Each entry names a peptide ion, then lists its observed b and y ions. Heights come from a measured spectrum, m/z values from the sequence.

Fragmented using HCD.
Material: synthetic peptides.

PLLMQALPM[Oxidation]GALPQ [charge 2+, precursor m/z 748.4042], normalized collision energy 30
-----
'147.076','47' y1
'211.144','8' b2
'244.129','100' y2
'324.228','6' b3
'357.213','8' y3
'455.269','4' b4
'583.327','4' b5
'654.364','19' b6
'729.360','9' y7
'767.448','20' b7
'1139.595','6' b11
'1252.679','4' b12
-----

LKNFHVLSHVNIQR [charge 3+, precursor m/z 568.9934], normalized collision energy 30
-----
'175.119','17' y1
'242.186','20' b2
'303.178','5' y2
'320.682','2' b5²⁺
'356.229','11' b3
'370.216','4' b6²⁺
'383.720','18' y6²⁺
'416.262','7' y3
'426.758','2' b7²⁺
'427.236','10' y7²⁺
'483.778','11' y8²⁺
'530.305','54' y4
'533.312','13' y9²⁺
'538.804','14' b9²⁺
'588.338','6' b10²⁺
'601.841','48' y10²⁺
'629.373','39' y5
'640.357','7' b5
'645.359','5' b11²⁺
'675.375','26' y11²⁺
'701.901','2' b12²⁺
'732.397','100' y12²⁺
'766.432','15' y6
'796.444','15' y13²⁺
'853.464','31' y7
'939.541','6' b8
'966.548','21' y8
'1065.616','20' y9
'1202.675','3' y10
-----

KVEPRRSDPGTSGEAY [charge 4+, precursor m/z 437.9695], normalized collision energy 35
-----
'182.081','100' y1
'228.171','1' b2
'253.118','14' y2
'323.514','1' b8³⁺
'357.213','2' b3
'374.872','1' b10³⁺
'383.738','1' b6²⁺
'408.555','1' b11³⁺
'427.254','1' b7²⁺
'437.565','2' b12³⁺
'456.572','3' b13³⁺
'484.767','35' b8²⁺
'499.587','3' b14³⁺
'523.266','1' b15³⁺
'533.294','1' b9²⁺
'561.804','1' b10²⁺
'612.328','3' b11²⁺
'655.844','2' b12²⁺
'684.355','19' b13²⁺
'748.876','26' b14²⁺
'766.468','1' b6
'781.336','1' y8
-----

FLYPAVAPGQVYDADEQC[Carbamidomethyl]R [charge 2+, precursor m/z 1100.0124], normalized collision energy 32
-----
'175.119','5' y1
'261.160','31' b2
'335.150','3' y2
'424.223','6' b3
'463.208','7' y3
'521.276','3' b4
'592.251','18' y4
'691.381','7' b6
'707.278','4' y5
'719.307','18' y12²⁺
'754.825','10' y13²⁺
'762.419','5' b7
'778.315','26' y6
'804.360','1' y14²⁺
'888.404','12' y16²⁺
'893.342','9' y7
'969.936','4' y17²⁺
'1056.405','15' y8
'1155.474','8' y9
'1283.532','3' y10
'1340.554','10' y11
'1437.606','100' y12
'1508.643','36' y13
'1607.712','7' y14
'1678.749','2' y15
'1775.802','8' y16
-----

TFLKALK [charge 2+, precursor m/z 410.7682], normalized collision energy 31
-----
'147.113','30' y1
'249.123','36' b2
'260.197','10' y2
'286.710','2' y5²⁺
'331.234','30' y3
'360.244','26' y6²⁺
'362.207','4' b3
'459.329','29' y4
'490.302','2' b4
'561.340','6' b5
'572.413','100' y5
'674.424','3' b6
'719.481','21' y6
-----

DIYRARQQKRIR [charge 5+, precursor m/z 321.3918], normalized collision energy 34
-----
'175.119','100' y1
'222.656','9' y3²⁺
'286.703','26' y4²⁺
'288.203','62' y2
'350.732','21' y5²⁺
'352.556','74' y8³⁺
'414.762','19' y6²⁺
'458.944','14' y10³⁺
-----

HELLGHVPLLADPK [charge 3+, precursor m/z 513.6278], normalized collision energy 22
-----
'147.113','1' y1
'244.166','75' y2
'267.109','3' b2
'344.182','31' b6²⁺
'377.229','16' y7²⁺
'393.716','49' b7²⁺
'426.763','2' y8²⁺
'430.230','1' y4
'442.243','1' b8²⁺
'493.277','1' b4
'498.785','4' b9²⁺
'543.314','1' y5
'550.298','1' b5
'555.327','5' b10²⁺
'580.345','1' y11²⁺
'590.846','2' b11²⁺
'636.887','2' y12²⁺
'648.359','100' b12²⁺
'656.398','1' y6
'687.357','8' b6
'701.409','2' y13²⁺
'753.451','33' y7
'786.426','12' b7
'852.519','1' y8
-----

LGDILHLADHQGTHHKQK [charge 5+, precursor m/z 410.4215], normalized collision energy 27
-----
'147.113','24' y1
'171.113','14' b2
'270.666','18' y4²⁺
'275.171','8' y2
'286.140','28' b3
'339.196','10' y5²⁺
'367.528','21' y9³⁺
'399.224','12' b4
'403.266','9' y3
'405.216','5' b11³⁺
'418.230','20' y7²⁺
'429.550','7' y11³⁺
'467.244','24' y12³⁺
'482.260','9' y8²⁺
'512.931','100' y13³⁺
'540.325','12' y4
'550.625','74' y14³⁺
'550.789','24' y9²⁺
'588.320','29' y15³⁺
'608.302','11' y10²⁺
'626.662','11' y16³⁺
'643.821','19' y11²⁺
'700.363','26' y12²⁺
'768.893','5' y13²⁺
-----

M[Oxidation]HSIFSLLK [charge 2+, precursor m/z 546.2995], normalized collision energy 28
-----
'147.113','37' y1
'260.197','24' y2
'285.102','58' b2
'360.163','1' b6²⁺
'372.134','12' b3
'373.281','4' y3
'416.705','2' b7²⁺
'460.313','9' y4
'472.782','25' y8²⁺
'485.218','6' b4
'607.381','17' y5
'632.286','7' b5
'719.318','12' b6
'720.465','20' y6
'807.497','100' y7
'832.402','23' b7
'944.556','15' y8
'945.486','15' b8
-----

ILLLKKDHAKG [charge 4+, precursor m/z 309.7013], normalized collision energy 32
-----
'204.134','69' y2
'227.175','40' b2
'275.171','32' y3
'392.227','53' y7²⁺
'412.230','64' y4
'448.769','33' y8²⁺
'505.311','20' y9²⁺
'527.257','42' y5
'655.352','100' y6
'783.447','68' y7
-----

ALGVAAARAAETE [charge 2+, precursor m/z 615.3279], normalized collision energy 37
-----
'148.060','20' y1
'185.128','55' b2
'242.150','77' b3
'249.108','24' y2
'341.218','7' b4
'378.151','1' y3
'412.255','2' b5
'449.188','1' y4
'483.293','1' b6
'520.225','1' y5
'676.326','6' y6
'710.431','4' b8
'747.363','18' y7
'781.468','2' b9
'818.400','40' y8
'852.505','4' b10
'889.437','100' y9
'981.548','10' b11
'988.506','8' y10
'1045.527','59' y11
'1082.595','1' b12
'1158.611','1' y12
-----